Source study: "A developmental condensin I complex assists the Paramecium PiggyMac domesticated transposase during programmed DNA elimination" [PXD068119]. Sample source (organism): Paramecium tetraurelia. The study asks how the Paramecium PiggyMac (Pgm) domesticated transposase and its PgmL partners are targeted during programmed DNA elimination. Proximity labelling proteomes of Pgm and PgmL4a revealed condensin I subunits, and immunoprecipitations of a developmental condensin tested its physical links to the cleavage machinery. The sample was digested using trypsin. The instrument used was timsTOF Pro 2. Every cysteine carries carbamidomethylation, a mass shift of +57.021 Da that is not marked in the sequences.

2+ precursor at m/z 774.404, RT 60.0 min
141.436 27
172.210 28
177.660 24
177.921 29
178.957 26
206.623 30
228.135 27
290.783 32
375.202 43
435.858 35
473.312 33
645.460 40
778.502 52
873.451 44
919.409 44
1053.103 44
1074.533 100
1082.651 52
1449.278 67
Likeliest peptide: NIFVNSICPVAASR 0.90
Modifications: only the fixed ones; Molecular formula: C67H110N20O20S; Theoretical neutral mass: 1546.7926 Da; Share of listed intensity explained: 28%; Cleavages seen: 4 of 13; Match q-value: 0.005; Species: Paramecium tetraurelia; Order taken from the database: N1-I2, N5-S6, I7-R14
Peak identities:
  228.135 b2
  375.202 b3
  873.451 y8
  1074.533 y10